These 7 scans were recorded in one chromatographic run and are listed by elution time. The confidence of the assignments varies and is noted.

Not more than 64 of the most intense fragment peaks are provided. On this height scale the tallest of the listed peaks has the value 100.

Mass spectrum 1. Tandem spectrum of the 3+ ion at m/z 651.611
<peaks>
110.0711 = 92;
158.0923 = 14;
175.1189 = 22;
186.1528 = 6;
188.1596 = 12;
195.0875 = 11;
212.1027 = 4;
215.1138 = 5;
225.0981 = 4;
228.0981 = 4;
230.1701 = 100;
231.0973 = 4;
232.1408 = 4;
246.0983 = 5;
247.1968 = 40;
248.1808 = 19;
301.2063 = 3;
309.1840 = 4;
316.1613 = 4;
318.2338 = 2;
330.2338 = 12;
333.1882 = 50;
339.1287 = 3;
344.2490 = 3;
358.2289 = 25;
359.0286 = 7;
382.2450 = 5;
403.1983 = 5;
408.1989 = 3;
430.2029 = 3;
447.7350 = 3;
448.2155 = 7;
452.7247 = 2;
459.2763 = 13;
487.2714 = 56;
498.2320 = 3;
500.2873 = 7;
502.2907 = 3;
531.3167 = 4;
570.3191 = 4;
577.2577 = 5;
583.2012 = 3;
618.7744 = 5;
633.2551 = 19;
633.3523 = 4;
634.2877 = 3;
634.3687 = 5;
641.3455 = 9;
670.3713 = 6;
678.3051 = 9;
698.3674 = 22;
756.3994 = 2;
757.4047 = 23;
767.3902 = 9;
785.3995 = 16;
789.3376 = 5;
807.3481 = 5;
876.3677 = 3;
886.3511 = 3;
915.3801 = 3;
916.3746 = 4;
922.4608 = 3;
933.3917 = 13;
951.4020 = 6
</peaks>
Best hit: (+229.16)-QEPGGSHGS(+79.97)ETEDTGR
Confidence: secure, 98%
Mods: a TMT 6/10/11-plex tag on the N-terminus and phosphorylation on S9
Molecular formula: C71[13C]4H119N23[15N]O35P
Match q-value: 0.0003
Neutral mass: 1951.811 Da
Peak identities:
<peaks>
110.0711 = 92 "Imm-H";
158.0923 = 14 "y1-NH3";
175.1189 = 22 "y1";
186.1528 = 6 "n/a";
188.1596 = 12 "n/a";
195.0875 = 11 "int. HG";
212.1027 = 4 "int. PGG";
215.1138 = 5 "y2-NH3";
225.0981 = 4 "int. SH";
228.0981 = 4 "n/a";
230.1701 = 100 "tag ion";
231.0973 = 4 "int. ET";
232.1408 = 4 "y2";
246.0983 = 5 "n/a";
247.1968 = 40 "n/a";
248.1808 = 19 "n/a";
301.2063 = 3 "n/a";
309.1840 = 4 "n/a";
316.1613 = 4 "y3-NH3";
318.2338 = 2 "n/a";
330.2338 = 12 "a1";
333.1882 = 50 "y3";
339.1287 = 3 "n/a";
344.2490 = 3 "n/a";
358.2289 = 25 "b1";
359.0286 = 7 "n/a";
382.2450 = 5 "n/a";
403.1983 = 5 "n/a";
408.1989 = 3 "n/a";
430.2029 = 3 "y4-H2O";
447.7350 = 3 "n/a";
448.2155 = 7 "y4";
452.7247 = 2 "b7-H2O++";
459.2763 = 13 "a2";
487.2714 = 56 "b2";
498.2320 = 3 "n/a";
500.2873 = 7 "n/a";
502.2907 = 3 "n/a";
531.3167 = 4 "n/a";
570.3191 = 4 "n/a";
577.2577 = 5 "y5";
583.2012 = 3 "n/a";
618.7744 = 5 "n/a";
633.2551 = 19 "n/a";
633.3523 = 4 "n/a";
634.2877 = 3 "n/a";
634.3687 = 5 "n/a";
641.3455 = 9 "b4";
670.3713 = 6 "a5";
678.3051 = 9 "y6";
698.3674 = 22 "b5";
756.3994 = 2 "n/a";
757.4047 = 23 "a6";
767.3902 = 9 "b6-H2O";
785.3995 = 16 "b6";
789.3376 = 5 "y7-H2O";
807.3481 = 5 "y7";
876.3677 = 3 "y8-H3PO4";
886.3511 = 3 "n/a";
915.3801 = 3 "n/a";
916.3746 = 4 "n/a";
922.4608 = 3 "b7";
933.3917 = 13 "y9-H3PO4";
951.4020 = 6 "n/a"
</peaks>

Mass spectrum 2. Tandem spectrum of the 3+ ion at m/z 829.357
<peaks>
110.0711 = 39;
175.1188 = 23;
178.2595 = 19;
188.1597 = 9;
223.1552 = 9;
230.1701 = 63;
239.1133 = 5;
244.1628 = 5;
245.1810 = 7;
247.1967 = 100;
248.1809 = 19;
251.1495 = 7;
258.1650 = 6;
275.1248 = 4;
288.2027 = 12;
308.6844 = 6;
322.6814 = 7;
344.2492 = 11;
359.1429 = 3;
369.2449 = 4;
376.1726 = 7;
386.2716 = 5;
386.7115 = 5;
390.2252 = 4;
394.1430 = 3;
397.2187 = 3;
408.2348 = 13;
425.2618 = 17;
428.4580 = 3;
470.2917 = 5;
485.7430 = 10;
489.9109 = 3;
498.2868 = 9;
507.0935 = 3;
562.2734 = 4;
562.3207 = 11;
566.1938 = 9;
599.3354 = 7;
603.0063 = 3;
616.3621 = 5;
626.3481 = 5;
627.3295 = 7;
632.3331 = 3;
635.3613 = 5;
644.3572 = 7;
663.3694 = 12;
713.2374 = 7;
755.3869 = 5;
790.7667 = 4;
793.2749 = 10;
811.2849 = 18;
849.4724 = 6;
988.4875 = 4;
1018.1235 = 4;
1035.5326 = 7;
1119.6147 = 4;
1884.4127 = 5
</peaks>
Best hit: (+229.16)-REEQT(+79.97)DTS(+79.97)DGESVTHHIR
Confidence: uncertain, 45%
Runners-up: (+229.16)-REEQT(+79.97)DT(+79.97)SDGESVTHHIR (outside chance, 30%); (+229.16)-REEQTDT(+79.97)S(+79.97)DGESVTHHIR (outside chance, 20%)
Same sequence; the site is what is uncertain.
Neutral mass: 2485.049 Da
Peak identities, assuming the first:
<peaks>
110.0711 = 39 "Imm-H";
175.1188 = 23 "y1";
178.2595 = 19 "n/a";
188.1597 = 9 "n/a";
223.1552 = 9 "n/a";
230.1701 = 63 "tag ion";
239.1133 = 5 "n/a";
244.1628 = 5 "n/a";
245.1810 = 7 "n/a";
247.1967 = 100 "n/a";
248.1809 = 19 "n/a";
251.1495 = 7 "n/a";
258.1650 = 6 "n/a";
275.1248 = 4 "n/a";
288.2027 = 12 "y2";
308.6844 = 6 "n/a";
322.6814 = 7 "b3++";
344.2492 = 11 "n/a";
359.1429 = 3 "n/a";
369.2449 = 4 "n/a";
376.1726 = 7 "int. THH";
386.2716 = 5 "b1";
386.7115 = 5 "b4++";
390.2252 = 4 "n/a";
394.1430 = 3 "n/a";
397.2187 = 3 "n/a";
408.2348 = 13 "y3-NH3";
425.2618 = 17 "y3";
428.4580 = 3 "n/a";
470.2917 = 5 "n/a";
485.7430 = 10 "b6-H3PO4++";
489.9109 = 3 "n/a";
498.2868 = 9 "b2-NH3";
507.0935 = 3 "n/a";
562.2734 = 4 "n/a";
562.3207 = 11 "y4";
566.1938 = 9 "n/a";
599.3354 = 7 "n/a";
603.0063 = 3 "n/a";
616.3621 = 5 "a3";
626.3481 = 5 "b3-H2O";
627.3295 = 7 "b3-NH3";
632.3331 = 3 "n/a";
635.3613 = 5 "n/a";
644.3572 = 7 "b3";
663.3694 = 12 "y5";
713.2374 = 7 "n/a";
755.3869 = 5 "b4-NH3";
790.7667 = 4 "n/a";
793.2749 = 10 "n/a";
811.2849 = 18 "n/a";
849.4724 = 6 "y7";
988.4875 = 4 "n/a";
1018.1235 = 4 "n/a";
1035.5326 = 7 "y9";
1119.6147 = 4 "n/a";
1884.4127 = 5 "n/a"
</peaks>

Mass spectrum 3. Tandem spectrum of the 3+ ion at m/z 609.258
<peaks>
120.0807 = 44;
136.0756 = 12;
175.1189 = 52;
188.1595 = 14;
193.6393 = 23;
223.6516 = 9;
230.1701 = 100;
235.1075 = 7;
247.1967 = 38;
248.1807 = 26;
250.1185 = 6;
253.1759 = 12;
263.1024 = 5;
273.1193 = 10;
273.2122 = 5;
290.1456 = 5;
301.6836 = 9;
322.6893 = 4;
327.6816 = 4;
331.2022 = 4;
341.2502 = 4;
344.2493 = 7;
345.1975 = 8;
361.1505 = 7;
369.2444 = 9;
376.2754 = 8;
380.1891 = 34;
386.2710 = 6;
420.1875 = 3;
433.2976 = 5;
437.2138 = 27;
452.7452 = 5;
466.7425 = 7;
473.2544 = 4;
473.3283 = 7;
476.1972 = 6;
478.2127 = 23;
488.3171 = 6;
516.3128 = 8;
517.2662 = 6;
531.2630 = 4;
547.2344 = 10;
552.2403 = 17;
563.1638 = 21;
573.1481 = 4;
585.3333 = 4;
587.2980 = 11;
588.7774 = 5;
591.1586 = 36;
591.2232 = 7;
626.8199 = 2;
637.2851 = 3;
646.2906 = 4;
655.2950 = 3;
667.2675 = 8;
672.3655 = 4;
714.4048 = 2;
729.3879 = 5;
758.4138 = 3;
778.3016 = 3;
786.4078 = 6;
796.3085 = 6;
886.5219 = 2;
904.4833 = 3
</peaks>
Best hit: (+229.16)-RFS(+79.97)SGGEEDDFDR
Confidence: probable, 90%
Runners-up: (+229.16)-RFSS(+79.97)GGEEDDFDR (outside chance, 10%)
Same sequence; the site is what is uncertain.
Mods: a TMT 6/10/11-plex tag on the N-terminus and phosphorylation on S3
Molecular formula: C70[13C]4H110N20[15N]O31P
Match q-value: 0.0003
Neutral mass: 1824.752 Da
Peak identities, assuming the first:
<peaks>
120.0807 = 44 "Imm-F";
136.0756 = 12 "n/a";
175.1189 = 52 "y1";
188.1595 = 14 "n/a";
193.6393 = 23 "b1++";
223.6516 = 9 "n/a";
230.1701 = 100 "tag ion";
235.1075 = 7 "n/a";
247.1967 = 38 "n/a";
248.1807 = 26 "n/a";
250.1185 = 6 "n/a";
253.1759 = 12 "n/a";
263.1024 = 5 "n/a";
273.1193 = 10 "y2-NH3";
273.2122 = 5 "n/a";
290.1456 = 5 "y2";
301.6836 = 9 "b3-H3PO4++";
322.6893 = 4 "n/a";
327.6816 = 4 "n/a";
331.2022 = 4 "n/a";
341.2502 = 4 "n/a";
344.2493 = 7 "n/a";
345.1975 = 8 "b4-H3PO4++";
361.1505 = 7 "n/a";
369.2444 = 9 "n/a";
376.2754 = 8 "n/a";
380.1891 = 34 "n/a";
386.2710 = 6 "b1";
420.1875 = 3 "y3-NH3";
433.2976 = 5 "n/a";
437.2138 = 27 "y3";
452.7452 = 5 "n/a";
466.7425 = 7 "b7-H3PO4++";
473.2544 = 4 "n/a";
473.3283 = 7 "n/a";
476.1972 = 6 "n/a";
478.2127 = 23 "n/a";
488.3171 = 6 "n/a";
516.3128 = 8 "b2-NH3";
517.2662 = 6 "n/a";
531.2630 = 4 "b8-H3PO4++";
547.2344 = 10 "n/a";
552.2403 = 17 "y4";
563.1638 = 21 "n/a";
573.1481 = 4 "n/a";
585.3333 = 4 "n/a";
587.2980 = 11 "n/a";
588.7774 = 5 "b9-H3PO4++";
591.1586 = 36 "n/a";
591.2232 = 7 "n/a";
626.8199 = 2 "n/a";
637.2851 = 3 "n/a";
646.2906 = 4 "b10-H3PO4++";
655.2950 = 3 "n/a";
667.2675 = 8 "y5";
672.3655 = 4 "n/a";
714.4048 = 2 "n/a";
729.3879 = 5 "n/a";
758.4138 = 3 "n/a";
778.3016 = 3 "y6-H2O";
786.4078 = 6 "n/a";
796.3085 = 6 "y6";
886.5219 = 2 "n/a";
904.4833 = 3 "n/a"
</peaks>

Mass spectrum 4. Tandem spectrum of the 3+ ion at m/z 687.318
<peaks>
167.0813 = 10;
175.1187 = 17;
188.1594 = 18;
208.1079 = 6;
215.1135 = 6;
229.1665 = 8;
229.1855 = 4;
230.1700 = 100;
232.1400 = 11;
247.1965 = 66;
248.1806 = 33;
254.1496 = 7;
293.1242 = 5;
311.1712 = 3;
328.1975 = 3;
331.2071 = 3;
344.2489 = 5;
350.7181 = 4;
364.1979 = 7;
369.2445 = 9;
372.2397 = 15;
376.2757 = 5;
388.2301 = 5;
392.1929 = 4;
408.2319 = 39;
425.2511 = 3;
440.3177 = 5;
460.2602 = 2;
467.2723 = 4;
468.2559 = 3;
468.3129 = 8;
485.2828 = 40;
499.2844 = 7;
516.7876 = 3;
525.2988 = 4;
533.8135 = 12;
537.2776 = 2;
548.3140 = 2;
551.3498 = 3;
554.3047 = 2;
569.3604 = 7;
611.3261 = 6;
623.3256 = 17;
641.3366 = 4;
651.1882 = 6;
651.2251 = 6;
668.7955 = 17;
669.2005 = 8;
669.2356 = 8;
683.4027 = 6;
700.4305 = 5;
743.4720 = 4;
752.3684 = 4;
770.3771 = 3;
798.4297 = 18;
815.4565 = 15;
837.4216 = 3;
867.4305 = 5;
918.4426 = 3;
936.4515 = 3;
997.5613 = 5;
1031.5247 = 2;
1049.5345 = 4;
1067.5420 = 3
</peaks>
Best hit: (+229.16)-RVTNDIS(+79.97)PESS(+79.97)PGVGR
Confidence: probable, 95%
Runners-up: (+229.16)-RVTNDIS(+79.97)PES(+79.97)SPGVGR (outside chance, 5%)
Same sequence; the site is what is uncertain.
Mods: a TMT 6/10/11-plex tag on the N-terminus, phosphorylation on S7 and phosphorylation on S11
Molecular formula: C76[13C]4H137N24[15N]O34P2
Neutral mass: 2058.932 Da
Peak identities, assuming the first:
<peaks>
167.0813 = 10 "n/a";
175.1187 = 17 "y1";
188.1594 = 18 "n/a";
208.1079 = 6 "n/a";
215.1135 = 6 "y2-NH3";
229.1665 = 8 "n/a";
229.1855 = 4 "n/a";
230.1700 = 100 "tag ion";
232.1400 = 11 "y2";
247.1965 = 66 "n/a";
248.1806 = 33 "n/a";
254.1496 = 7 "int. PGV";
293.1242 = 5 "n/a";
311.1712 = 3 "int. PGVG";
328.1975 = 3 "n/a";
331.2071 = 3 "y3";
344.2489 = 5 "n/a";
350.7181 = 4 "b4++";
364.1979 = 7 "n/a";
369.2445 = 9 "n/a";
372.2397 = 15 "n/a";
376.2757 = 5 "n/a";
388.2301 = 5 "y4";
392.1929 = 4 "n/a";
408.2319 = 39 "b5++";
425.2511 = 3 "n/a";
440.3177 = 5 "n/a";
460.2602 = 2 "n/a";
467.2723 = 4 "n/a";
468.2559 = 3 "y5-NH3";
468.3129 = 8 "b2-NH3";
485.2828 = 40 "y5";
499.2844 = 7 "b7-H3PO4++";
516.7876 = 3 "n/a";
525.2988 = 4 "n/a";
533.8135 = 12 "n/a";
537.2776 = 2 "n/a";
548.3140 = 2 "n/a";
551.3498 = 3 "n/a";
554.3047 = 2 "y6-H3PO4";
569.3604 = 7 "b3-NH3";
611.3261 = 6 "n/a";
623.3256 = 17 "n/a";
641.3366 = 4 "y7-H3PO4";
651.1882 = 6 "n/a";
651.2251 = 6 "n/a";
668.7955 = 17 "n/a";
669.2005 = 8 "n/a";
669.2356 = 8 "n/a";
683.4027 = 6 "b4-NH3";
700.4305 = 5 "b4";
743.4720 = 4 "n/a";
752.3684 = 4 "n/a";
770.3771 = 3 "y8-H3PO4";
798.4297 = 18 "b5-NH3";
815.4565 = 15 "b5";
837.4216 = 3 "n/a";
867.4305 = 5 "y9-H3PO4";
918.4426 = 3 "n/a";
936.4515 = 3 "n/a";
997.5613 = 5 "b7-H3PO4";
1031.5247 = 2 "n/a";
1049.5345 = 4 "n/a";
1067.5420 = 3 "n/a"
</peaks>

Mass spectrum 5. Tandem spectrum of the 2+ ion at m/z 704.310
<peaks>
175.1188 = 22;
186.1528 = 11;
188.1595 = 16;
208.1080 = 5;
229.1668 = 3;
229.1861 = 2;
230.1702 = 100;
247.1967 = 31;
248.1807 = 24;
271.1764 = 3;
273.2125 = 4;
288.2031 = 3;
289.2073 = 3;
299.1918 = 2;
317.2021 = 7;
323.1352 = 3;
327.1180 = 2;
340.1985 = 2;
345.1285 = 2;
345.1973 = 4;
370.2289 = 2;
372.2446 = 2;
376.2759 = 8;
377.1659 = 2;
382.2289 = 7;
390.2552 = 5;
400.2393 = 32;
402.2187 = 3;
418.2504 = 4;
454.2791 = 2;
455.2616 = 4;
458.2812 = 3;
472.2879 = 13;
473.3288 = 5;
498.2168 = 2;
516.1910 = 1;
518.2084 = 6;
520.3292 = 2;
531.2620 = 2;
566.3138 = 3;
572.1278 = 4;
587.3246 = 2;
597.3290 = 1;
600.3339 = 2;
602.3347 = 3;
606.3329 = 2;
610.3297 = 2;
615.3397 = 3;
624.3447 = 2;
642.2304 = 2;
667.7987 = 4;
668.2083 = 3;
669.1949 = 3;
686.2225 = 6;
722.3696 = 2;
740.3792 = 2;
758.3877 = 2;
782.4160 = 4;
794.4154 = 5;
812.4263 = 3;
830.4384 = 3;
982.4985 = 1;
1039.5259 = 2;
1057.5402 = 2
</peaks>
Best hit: (+229.16)-ST(+79.97)PSSS(+79.97)PSLR
Confidence: uncertain, 55%
Runners-up: (+229.16)-STPSS(+79.97)S(+79.97)PSLR (outside chance, 20%); (+229.16)-ST(+79.97)PS(+79.97)SSPSLR (outside chance, 5%); (+229.16)-ST(+79.97)PSS(+79.97)SPSLR (outside chance, 5%)
Same sequence; the site is what is uncertain.
Neutral mass: 1406.605 Da
Peak identities, assuming the first:
<peaks>
175.1188 = 22 "y1";
186.1528 = 11 "n/a";
188.1595 = 16 "n/a";
208.1080 = 5 "n/a";
229.1668 = 3 "n/a";
229.1861 = 2 "n/a";
230.1702 = 100 "tag ion";
247.1967 = 31 "n/a";
248.1807 = 24 "n/a";
271.1764 = 3 "y2-NH3";
273.2125 = 4 "n/a";
288.2031 = 3 "y2";
289.2073 = 3 "a1";
299.1918 = 2 "n/a";
317.2021 = 7 "b1";
323.1352 = 3 "n/a";
327.1180 = 2 "n/a";
340.1985 = 2 "n/a";
345.1285 = 2 "n/a";
345.1973 = 4 "n/a";
370.2289 = 2 "n/a";
372.2446 = 2 "n/a";
376.2759 = 8 "n/a";
377.1659 = 2 "n/a";
382.2289 = 7 "n/a";
390.2552 = 5 "n/a";
400.2393 = 32 "b2-H3PO4";
402.2187 = 3 "n/a";
418.2504 = 4 "n/a";
454.2791 = 2 "y4-H2O";
455.2616 = 4 "y4-NH3";
458.2812 = 3 "n/a";
472.2879 = 13 "y4";
473.3288 = 5 "n/a";
498.2168 = 2 "b2";
516.1910 = 1 "n/a";
518.2084 = 6 "n/a";
520.3292 = 2 "n/a";
531.2620 = 2 "n/a";
566.3138 = 3 "n/a";
572.1278 = 4 "n/a";
587.3246 = 2 "n/a";
597.3290 = 1 "n/a";
600.3339 = 2 "n/a";
602.3347 = 3 "n/a";
606.3329 = 2 "n/a";
610.3297 = 2 "n/a";
615.3397 = 3 "n/a";
624.3447 = 2 "n/a";
642.2304 = 2 "n/a";
667.7987 = 4 "n/a";
668.2083 = 3 "n/a";
669.1949 = 3 "n/a";
686.2225 = 6 "n/a";
722.3696 = 2 "n/a";
740.3792 = 2 "n/a";
758.3877 = 2 "n/a";
782.4160 = 4 "n/a";
794.4154 = 5 "n/a";
812.4263 = 3 "y8-H3PO4";
830.4384 = 3 "n/a";
982.4985 = 1 "n/a";
1039.5259 = 2 "n/a";
1057.5402 = 2 "n/a"
</peaks>

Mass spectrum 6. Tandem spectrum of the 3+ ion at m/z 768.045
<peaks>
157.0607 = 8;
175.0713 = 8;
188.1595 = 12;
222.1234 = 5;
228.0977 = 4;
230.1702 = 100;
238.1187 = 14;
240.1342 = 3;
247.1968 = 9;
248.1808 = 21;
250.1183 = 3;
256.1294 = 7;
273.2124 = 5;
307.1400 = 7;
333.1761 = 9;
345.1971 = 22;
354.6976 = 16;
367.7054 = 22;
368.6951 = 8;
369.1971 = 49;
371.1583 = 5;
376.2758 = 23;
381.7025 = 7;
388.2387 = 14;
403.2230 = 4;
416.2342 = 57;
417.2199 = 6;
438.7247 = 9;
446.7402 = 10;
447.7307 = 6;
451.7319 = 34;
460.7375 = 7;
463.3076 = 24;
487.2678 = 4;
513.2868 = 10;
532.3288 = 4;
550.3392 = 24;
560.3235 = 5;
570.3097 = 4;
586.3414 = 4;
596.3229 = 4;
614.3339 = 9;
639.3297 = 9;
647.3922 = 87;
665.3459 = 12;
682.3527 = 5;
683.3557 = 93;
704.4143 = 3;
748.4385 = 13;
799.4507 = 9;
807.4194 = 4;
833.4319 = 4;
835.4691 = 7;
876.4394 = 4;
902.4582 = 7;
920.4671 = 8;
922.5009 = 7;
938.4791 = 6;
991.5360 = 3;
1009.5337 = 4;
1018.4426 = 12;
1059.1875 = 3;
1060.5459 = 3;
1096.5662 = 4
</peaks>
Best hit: (+229.16)-DAPTS(+79.97)PASVASSSSTPSSK(+229.16)
Confidence: secure, 98%
Mods: a TMT 6/10/11-plex tag on the N-terminus, phosphorylation on S5 and a TMT 6/10/11-plex tag on K19
Molecular formula: C87[13C]8H159N22[15N]2O39P
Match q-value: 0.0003
Neutral mass: 2301.113 Da
Peak identities:
<peaks>
157.0607 = 8 "int. SS-H2O";
175.0713 = 8 "int. SS";
188.1595 = 12 "n/a";
222.1234 = 5 "n/a";
228.0977 = 4 "n/a";
230.1702 = 100 "tag ion";
238.1187 = 14 "int. PAS-H2O";
240.1342 = 3 "n/a";
247.1968 = 9 "n/a";
248.1808 = 21 "n/a";
250.1183 = 3 "n/a";
256.1294 = 7 "int. PAS";
273.2124 = 5 "n/a";
307.1400 = 7 "n/a";
333.1761 = 9 "n/a";
345.1971 = 22 "b1";
354.6976 = 16 "n/a";
367.7054 = 22 "n/a";
368.6951 = 8 "n/a";
369.1971 = 49 "n/a";
371.1583 = 5 "n/a";
376.2758 = 23 "y1";
381.7025 = 7 "n/a";
388.2387 = 14 "a2";
403.2230 = 4 "n/a";
416.2342 = 57 "b2";
417.2199 = 6 "n/a";
438.7247 = 9 "n/a";
446.7402 = 10 "n/a";
447.7307 = 6 "n/a";
451.7319 = 34 "n/a";
460.7375 = 7 "n/a";
463.3076 = 24 "y2";
487.2678 = 4 "n/a";
513.2868 = 10 "b3";
532.3288 = 4 "y3-H2O";
550.3392 = 24 "y3";
560.3235 = 5 "n/a";
570.3097 = 4 "n/a";
586.3414 = 4 "a4";
596.3229 = 4 "b4-H2O";
614.3339 = 9 "b4";
639.3297 = 9 "n/a";
647.3922 = 87 "y4";
665.3459 = 12 "n/a";
682.3527 = 5 "n/a";
683.3557 = 93 "b5-H3PO4";
704.4143 = 3 "n/a";
748.4385 = 13 "y5";
799.4507 = 9 "n/a";
807.4194 = 4 "n/a";
833.4319 = 4 "n/a";
835.4691 = 7 "y6";
876.4394 = 4 "n/a";
902.4582 = 7 "n/a";
920.4671 = 8 "n/a";
922.5009 = 7 "y7";
938.4791 = 6 "b8-H3PO4";
991.5360 = 3 "n/a";
1009.5337 = 4 "y8";
1018.4426 = 12 "b8-H2O";
1059.1875 = 3 "n/a";
1060.5459 = 3 "n/a";
1096.5662 = 4 "y9"
</peaks>

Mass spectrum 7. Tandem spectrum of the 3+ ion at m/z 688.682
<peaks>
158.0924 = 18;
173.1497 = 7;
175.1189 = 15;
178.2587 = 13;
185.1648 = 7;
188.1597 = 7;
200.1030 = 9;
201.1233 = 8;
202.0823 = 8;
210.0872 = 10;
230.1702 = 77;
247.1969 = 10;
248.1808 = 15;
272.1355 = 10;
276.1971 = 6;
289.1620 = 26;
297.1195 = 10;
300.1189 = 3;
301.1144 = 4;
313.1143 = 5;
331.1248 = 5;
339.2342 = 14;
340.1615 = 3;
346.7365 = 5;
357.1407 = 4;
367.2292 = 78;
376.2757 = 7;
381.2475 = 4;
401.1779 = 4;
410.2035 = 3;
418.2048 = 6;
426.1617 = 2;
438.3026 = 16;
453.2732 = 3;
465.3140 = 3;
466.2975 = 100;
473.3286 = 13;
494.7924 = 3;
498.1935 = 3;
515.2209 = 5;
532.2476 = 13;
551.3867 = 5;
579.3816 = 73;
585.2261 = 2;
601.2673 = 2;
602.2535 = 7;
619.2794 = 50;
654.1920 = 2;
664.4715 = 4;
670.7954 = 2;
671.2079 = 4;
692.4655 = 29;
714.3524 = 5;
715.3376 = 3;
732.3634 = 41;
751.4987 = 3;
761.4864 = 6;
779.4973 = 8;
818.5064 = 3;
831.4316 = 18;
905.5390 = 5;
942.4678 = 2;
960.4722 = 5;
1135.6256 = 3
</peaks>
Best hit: (+229.16)-HVILSGS(+79.97)TEVISNEGGR
Confidence: favoured, 65%
Runners-up: (+229.16)-HVILS(+79.97)GSTEVISNEGGR (outside chance, 30%)
Same sequence; the site is what is uncertain.
Neutral mass: 2063.024 Da
Peak identities, assuming the first:
<peaks>
158.0924 = 18 "y1-NH3";
173.1497 = 7 "n/a";
175.1189 = 15 "y1";
178.2587 = 13 "n/a";
185.1648 = 7 "n/a";
188.1597 = 7 "n/a";
200.1030 = 9 "n/a";
201.1233 = 8 "int. LS";
202.0823 = 8 "int. SN";
210.0872 = 10 "n/a";
230.1702 = 77 "tag ion";
247.1969 = 10 "n/a";
248.1808 = 15 "n/a";
272.1355 = 10 "y3-NH3";
276.1971 = 6 "n/a";
289.1620 = 26 "y3";
297.1195 = 10 "n/a";
300.1189 = 3 "n/a";
301.1144 = 4 "int. NEG";
313.1143 = 5 "int. SNE-H2O";
331.1248 = 5 "int. SNE";
339.2342 = 14 "a1";
340.1615 = 3 "n/a";
346.7365 = 5 "b4++";
357.1407 = 4 "n/a";
367.2292 = 78 "b1";
376.2757 = 7 "n/a";
381.2475 = 4 "b5-H2O++";
401.1779 = 4 "y4-NH3";
410.2035 = 3 "n/a";
418.2048 = 6 "y4";
426.1617 = 2 "n/a";
438.3026 = 16 "a2";
453.2732 = 3 "b7-H3PO4++";
465.3140 = 3 "n/a";
466.2975 = 100 "b2";
473.3286 = 13 "n/a";
494.7924 = 3 "n/a";
498.1935 = 3 "n/a";
515.2209 = 5 "y5-NH3";
532.2476 = 13 "y5";
551.3867 = 5 "a3";
579.3816 = 73 "b3";
585.2261 = 2 "n/a";
601.2673 = 2 "y6-H2O";
602.2535 = 7 "y6-NH3";
619.2794 = 50 "y6";
654.1920 = 2 "n/a";
664.4715 = 4 "a4";
670.7954 = 2 "n/a";
671.2079 = 4 "n/a";
692.4655 = 29 "b4";
714.3524 = 5 "y7-H2O";
715.3376 = 3 "y7-NH3";
732.3634 = 41 "y7";
751.4987 = 3 "a5";
761.4864 = 6 "b5-H2O";
779.4973 = 8 "b5";
818.5064 = 3 "b6-H2O";
831.4316 = 18 "y8";
905.5390 = 5 "b7-H3PO4";
942.4678 = 2 "y9-H2O";
960.4722 = 5 "y9";
1135.6256 = 3 "b9-H3PO4"
</peaks>

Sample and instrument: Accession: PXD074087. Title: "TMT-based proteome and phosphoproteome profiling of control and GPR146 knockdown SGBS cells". In terms of species, the sample is from Homo sapiens. The sample: strain: SGBS; material: preadipocyte cells; extract: TiO2-enriched phosphopeptides; multiplexed conditions: control and GPR146 knockdown, 3 replicates each. Cleavage enzyme: trypsin. The fragmentation method was HCD, and the measurements were made on Orbitrap Fusion Lumos.